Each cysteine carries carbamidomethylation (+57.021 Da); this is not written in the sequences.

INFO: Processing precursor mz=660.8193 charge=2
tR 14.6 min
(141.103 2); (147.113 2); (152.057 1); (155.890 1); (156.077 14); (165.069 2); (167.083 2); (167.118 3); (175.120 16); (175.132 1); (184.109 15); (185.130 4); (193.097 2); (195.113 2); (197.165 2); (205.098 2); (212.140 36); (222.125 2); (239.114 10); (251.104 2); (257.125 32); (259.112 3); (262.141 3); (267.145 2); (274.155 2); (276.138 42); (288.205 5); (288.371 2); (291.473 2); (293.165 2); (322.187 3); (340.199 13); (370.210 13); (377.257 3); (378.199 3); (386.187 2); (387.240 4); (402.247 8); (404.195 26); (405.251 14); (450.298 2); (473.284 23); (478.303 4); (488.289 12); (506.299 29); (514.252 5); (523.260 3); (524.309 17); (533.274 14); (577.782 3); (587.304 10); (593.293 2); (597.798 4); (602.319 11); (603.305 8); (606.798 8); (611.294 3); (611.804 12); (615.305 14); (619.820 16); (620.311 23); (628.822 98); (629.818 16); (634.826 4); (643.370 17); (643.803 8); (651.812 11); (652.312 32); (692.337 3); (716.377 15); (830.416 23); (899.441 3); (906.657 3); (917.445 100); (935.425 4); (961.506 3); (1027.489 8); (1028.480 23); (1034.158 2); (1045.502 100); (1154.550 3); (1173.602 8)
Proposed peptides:
1) M(ox)KQSNNEANLR | firm, 99%
Modified residues: oxidation on M1
Molecular formula: C51H89N19O20S
Error: -0.9 ppm
Matched intensity: 61%
Protein: Programmed cell death 6-interacting protein (PDCD6IP, Q8WUM4)
Measured neutral mass: 1319.624 Da
Residues the ladder does not order: none
Interpreted peaks: [(175.12, "y1"), (212.14, "b2-CH4SO"), (259.11, "b2-NH3"), (276.14, "b2"), (288.21, "y2"), (340.20, "b3-CH4SO"), (386.19, "b3-H2O"), (402.25, "y3"), (404.20, "b3"), (473.28, "y4"), (514.25, "y9-H2O++"), (523.26, "y9++"), (587.30, "y10++"), (602.32, "y5"), (628.82, "precursor-CH4SO++"), (651.81, "precursor-H2O++"), (652.31, "precursor-NH3++"), (716.38, "y6"), (830.42, "y7"), (899.44, "y8-H2O"), (917.45, "y8"), (1027.49, "y9-H2O"), (1028.48, "y9-NH3"), (1045.50, "y9"), (1173.60, "y10")]

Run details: The sample was prepared from Homo sapiens. The sample: strain: HEK293T; material: virus-like particles; genotype: GAG-unrelated bait (control). Proteolytic enzyme: trypsin. Fragmentation by HCD.